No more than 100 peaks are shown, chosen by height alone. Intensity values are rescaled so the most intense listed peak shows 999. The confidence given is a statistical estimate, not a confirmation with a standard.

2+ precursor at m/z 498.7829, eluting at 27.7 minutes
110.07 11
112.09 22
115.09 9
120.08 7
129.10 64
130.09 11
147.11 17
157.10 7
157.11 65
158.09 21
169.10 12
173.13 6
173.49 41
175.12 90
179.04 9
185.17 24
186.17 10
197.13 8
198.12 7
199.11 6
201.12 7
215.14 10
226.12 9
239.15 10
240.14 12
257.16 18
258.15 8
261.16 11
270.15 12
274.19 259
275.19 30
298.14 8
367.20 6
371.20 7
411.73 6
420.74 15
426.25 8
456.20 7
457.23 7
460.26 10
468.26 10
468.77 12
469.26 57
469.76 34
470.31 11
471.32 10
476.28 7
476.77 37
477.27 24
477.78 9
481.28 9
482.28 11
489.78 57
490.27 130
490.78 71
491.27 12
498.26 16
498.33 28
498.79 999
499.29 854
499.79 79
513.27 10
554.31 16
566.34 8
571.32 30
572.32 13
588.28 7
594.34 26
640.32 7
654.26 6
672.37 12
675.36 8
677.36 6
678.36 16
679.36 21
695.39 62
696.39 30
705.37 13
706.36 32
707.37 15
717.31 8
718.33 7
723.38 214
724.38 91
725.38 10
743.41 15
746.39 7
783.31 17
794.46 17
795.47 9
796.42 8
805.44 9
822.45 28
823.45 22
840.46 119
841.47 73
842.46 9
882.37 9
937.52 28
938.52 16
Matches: {"RPATPAEVR": "secure"}
Molecular formula: C42H73N15O13
Theoretical neutral mass: 995.5512 Da
Error: +0.0 ppm
Share of listed intensity explained: 81%
Bonds covered: 7 of 8
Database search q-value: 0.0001
Measured neutral mass: 995.551 Da
Order not shown by the fragments: P5-A6
Fragment matches: 498.79 precursor 2+, 499.29 precursor 2+ 13C, 274.19 y(2), 723.38 b(7), 490.27 precursor-NH3 2+, 840.46 y(8), 724.38 b(7) 13C, 175.12 y(1), 499.79 precursor 2+ 13C2, 841.47 y(8) 13C, 490.78 precursor-NH3 2+ 13C, 157.11 y(1)-H2O, 695.39 a(7), 489.78 precursor-H2O 2+, 706.36 b(7)-NH3, 696.39 a(7) 13C, 275.19 y(2) 13C, 571.32 y(5), 822.45 b(8), 594.34 b(6), 112.09 imm. R-NH3, 158.09 y(1)-NH3, 257.16 y(2)-NH3, 554.31 y(5)-NH3, 707.37 b(7)-NH3 13C, 743.41 y(7), 420.74 y(8) 2+, 572.32 y(5) 13C, 705.37 b(7)-H2O, 672.37 y(6), 491.27 precursor-NH3 2+ 13C2, 270.15 int(PAT), 169.10 int(PA), 725.38 b(7) 13C2, 298.14 int(PAE), 426.25 b(4), 566.34 a(6), 411.73 b(8) 2+, 199.11 int(TP), 367.20 int(PATP)

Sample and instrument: Material from Homo sapiens was analysed. The sample: material: immortalized podocytes, streptavidin pulldown; treatment: BioID bait Cdc42; genotype: wild type. Digestion was done with trypsin. Analysis was carried out on Orbitrap Fusion.